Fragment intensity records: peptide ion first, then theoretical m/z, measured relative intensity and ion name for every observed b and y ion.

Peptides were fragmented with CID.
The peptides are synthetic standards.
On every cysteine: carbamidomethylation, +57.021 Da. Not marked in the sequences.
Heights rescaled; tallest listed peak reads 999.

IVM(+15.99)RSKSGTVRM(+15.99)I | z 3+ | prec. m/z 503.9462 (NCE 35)
213.160 162 = b2
302.168 16 = b5 2+
318.181 15 = y5 2+
360.195 71 = b3
366.215 348 = b6 2+
390.208 23 = y7 2+
409.731 349 = b7 2+
435.238 133 = y3
438.242 144 = b8 2+
454.255 75 = y8 2+
488.766 312 = b9 2+
497.771 999 = y9 2+
516.296 42 = b4
534.307 125 = y4
538.300 24 = b10 2+
575.822 82 = y10 2+
603.328 76 = b5
635.354 124 = y5
649.339 932 = y11 2+
689.868 81 = b12 2+
692.376 233 = y6
698.874 481 = y12 2+
731.423 170 = b6
779.408 403 = y7
875.477 15 = b8

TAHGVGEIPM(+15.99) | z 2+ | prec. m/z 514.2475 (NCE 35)
166.053 49 = y1
173.092 1 = b2
262.135 3 = b6 2+
263.106 879 = y2
310.151 6 = b3
367.172 2 = b4
376.190 83 = y3
383.198 2 = b8 2+
428.205 2 = y8 2+
431.725 42 = b9 2+
463.724 3 = y9 2+
466.241 29 = b5
505.233 57 = y4
523.262 3 = b6
562.254 13 = y5
652.305 85 = b7
661.323 1 = y6
718.344 4 = y7
765.389 999 = b8
855.403 3 = y8
862.442 20 = b9

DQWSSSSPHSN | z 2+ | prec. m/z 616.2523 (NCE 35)
220.093 7 = y2
244.093 513 = b2
271.122 6 = y5 2+
357.152 82 = y3
358.154 21 = y7 2+
430.172 413 = b3
454.204 619 = y4
494.710 216 = y9 2+
506.710 19 = b9 2+
517.204 331 = b4
541.237 614 = y5
550.226 174 = b10 2+
558.739 191 = y10 2+
604.236 79 = b5
628.269 295 = y6
691.268 196 = b6
715.301 497 = y7
778.300 148 = b7
802.333 867 = y8
875.353 8 = b8
988.412 999 = y9
1012.412 16 = b9
1099.444 21 = b10

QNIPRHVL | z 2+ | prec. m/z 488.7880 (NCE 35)
231.170 74 = y2
243.109 141 = b2
311.195 185 = y5 2+
356.193 226 = b3
367.737 61 = y6 2+
368.229 61 = y3
373.706 91 = b6 2+
423.241 999 = b7 2+
424.759 41 = y7 2+
453.246 9 = b4
524.330 40 = y4
609.347 23 = b5
621.383 845 = y5
734.467 143 = y6
746.406 158 = b6
845.474 6 = b7
848.510 16 = y7

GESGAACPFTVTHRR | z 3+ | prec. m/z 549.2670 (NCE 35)
166.114 1 = y2 2+
175.119 2 = y1
187.071 70 = b2
274.103 26 = b3
285.167 2 = y4 2+
331.125 6 = b4
331.220 6 = y2
385.225 11 = y6 2+
402.162 30 = b5
468.279 3 = y3
473.199 19 = b6
507.286 52 = y8 2+
569.327 1 = y4
587.301 148 = y9 2+
622.819 431 = y10 2+
633.230 4 = b7
658.290 112 = b13 2+
658.338 112 = y11 2+
668.395 1 = y5
686.849 323 = y12 2+
730.282 999 = b8
730.365 999 = y13 2+
736.341 5 = b14 2+
769.443 1 = y6
794.886 1 = y14 2+
877.351 1 = b9
978.399 1 = b10
1077.467 1 = b11

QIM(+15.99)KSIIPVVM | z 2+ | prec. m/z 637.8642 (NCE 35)
242.150 10 = b2
249.127 110 = y2
348.195 13 = y3
359.202 84 = b6 2+
389.185 17 = b3
415.744 14 = b7 2+
445.248 999 = y4
464.270 24 = b8 2+
513.804 184 = b9 2+
517.280 23 = b4
517.293 23 = y9 2+
558.332 205 = y5
563.339 766 = b10 2+
604.312 26 = b5
671.416 40 = y6
717.396 121 = b6
758.448 6 = y7
830.480 801 = b7
886.543 15 = y8
927.533 21 = b8
1026.602 121 = b9
1033.578 29 = y9
1125.670 12 = b10
1146.662 2 = y10

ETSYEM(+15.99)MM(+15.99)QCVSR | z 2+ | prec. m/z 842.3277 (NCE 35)
262.151 421 = y2
318.130 8 = b3
361.219 211 = y3
464.196 44 = y7 2+
481.193 17 = b4
521.250 653 = y4
537.714 113 = y8 2+
602.235 370 = y9 2+
610.235 78 = b5
649.309 871 = y5
683.767 198 = y10 2+
727.283 634 = y11 2+
757.271 85 = b6
777.806 193 = y12 2+
796.344 999 = y6
888.311 70 = b7
927.385 643 = y7
1035.347 121 = b8
1074.420 713 = y8
1163.405 96 = b9
1203.463 605 = y9
1323.436 70 = b10
1366.526 91 = y10
1422.504 169 = b11
1453.558 13 = y11
1509.536 67 = b12

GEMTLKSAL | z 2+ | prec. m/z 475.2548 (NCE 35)
187.071 415 = b2
203.139 99 = y2
266.179 6 = y5 2+
290.171 203 = y3
318.112 218 = b3
374.189 61 = b7 2+
382.223 949 = y7 2+
409.707 328 = b8 2+
418.266 670 = y4
419.159 546 = b4
531.350 611 = y5
532.244 644 = b5
632.398 870 = y6
660.339 143 = b6
747.371 187 = b7
763.438 999 = y7
818.408 976 = b8

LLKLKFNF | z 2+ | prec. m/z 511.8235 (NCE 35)
166.086 160 = y1
227.175 200 = b2
278.150 7 = y4 2+
280.129 46 = y2
355.270 121 = b3
372.263 30 = b6 2+
398.739 999 = y6 2+
427.198 80 = y3
429.284 421 = b7 2+
455.281 422 = y7 2+
468.354 235 = b4
555.293 183 = y4
596.449 63 = b5
668.377 559 = y5
743.518 107 = b6
796.472 838 = y6
857.561 171 = b7
909.556 46 = y7

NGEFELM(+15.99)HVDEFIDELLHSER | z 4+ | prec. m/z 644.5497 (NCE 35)
172.072 1 = b2
196.100 7 = y3 2+
214.450 4 = y5 3+
252.145 4 = y6 3+
264.630 34 = y4 2+
295.159 7 = y7 3+
301.114 348 = b3
304.162 11 = y2
321.172 16 = y5 2+
333.502 6 = y8 3+
371.196 19 = y9 3+
377.714 14 = y6 2+
391.194 61 = y3
420.219 42 = y10 3+
442.235 124 = y7 2+
448.183 56 = b4
463.233 25 = y11 3+
487.705 24 = b8 2+
499.749 170 = y8 2+
501.576 36 = y12 3+
528.253 134 = y4
534.598 15 = y13 3+
537.240 47 = b9 2+
556.291 310 = y9 2+
577.225 79 = b5
580.285 415 = y14 3+
594.753 59 = b10 2+
629.825 999 = y10 2+
641.337 5 = y5
659.274 40 = b11 2+
666.991 379 = y16 3+
690.309 31 = b6
694.346 197 = y11 2+
729.002 17 = b18 3+
732.809 19 = b12 2+
751.860 436 = y12 2+
754.421 32 = y6
758.012 21 = b19 3+
789.351 39 = b13 2+
801.394 67 = y13 2+
802.042 887 = y19 3+
846.864 75 = b14 2+
869.923 147 = y14 2+
883.463 18 = y7
911.385 49 = b15 2+
943.441 42 = y15 2+
967.927 9 = b16 2+
974.404 8 = b8
998.490 20 = y8
999.983 33 = y16 2+
1024.469 5 = b17 2+
1064.504 7 = y17 2+
1073.472 6 = b9
1111.574 4 = y9
1136.515 4 = b19 2+
1138.039 4 = y18 2+
1188.499 8 = b10
1202.560 2 = y19 2+
1231.071 1 = y20 2+
1258.643 4 = y10
1317.542 3 = b11
1464.610 1 = b12
1577.694 1 = b13
1601.781 1 = y13

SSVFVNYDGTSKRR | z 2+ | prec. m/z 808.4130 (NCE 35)
274.140 21 = b3
331.220 11 = y2
410.225 7 = y7 2+
421.208 47 = b4
459.315 13 = y3
520.277 68 = b5
546.347 21 = y4
598.313 37 = y10 2+
634.320 33 = b6
643.307 27 = b12 2+
647.395 29 = y5
671.847 60 = y11 2+
704.416 999 = y6
721.357 51 = b13 2+
721.381 51 = y12 2+
797.383 27 = b7
819.443 8 = y7
912.410 157 = b8
969.431 2 = b9
982.506 26 = y8
1070.479 4 = b10
1096.549 13 = y9
1157.511 6 = b11
1195.618 8 = y10
1285.606 1 = b12
1342.686 3 = y11
1441.707 124 = b13
1441.755 124 = y12

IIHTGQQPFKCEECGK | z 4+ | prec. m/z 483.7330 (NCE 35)
147.113 4 = y1
204.134 3 = y2
227.175 8 = b2
233.145 7 = b4 2+
247.107 3 = y4 2+
304.130 4 = y7 3+
311.629 17 = y5 2+
325.685 52 = b6 2+
364.165 26 = y3
364.234 26 = b3
384.217 3 = b10 3+
385.504 121 = y9 3+
389.714 221 = b7 2+
391.644 21 = y6 2+
428.190 13 = y10 3+
437.561 11 = b11 3+
438.240 8 = b8 2+
455.691 19 = y7 2+
465.282 39 = b4
470.876 37 = y11 3+
493.208 9 = y4
511.775 5 = b9 2+
522.303 11 = b5
523.566 19 = y13 3+
523.589 19 = b13 3+
529.226 31 = y8 2+
575.822 6 = b10 2+
577.752 999 = y9 2+
606.947 35 = y15 3+
622.250 7 = y5
641.781 31 = y10 2+
650.362 60 = b6
655.837 3 = b11 2+
720.359 4 = b12 2+
734.321 2 = y12 2+
778.421 33 = b7
782.281 10 = y6
784.845 4 = y13 2+
784.880 4 = b13 2+
853.375 1 = y14 2+
875.473 1 = b8
910.376 2 = y7
1022.542 1 = b9
1150.637 1 = b10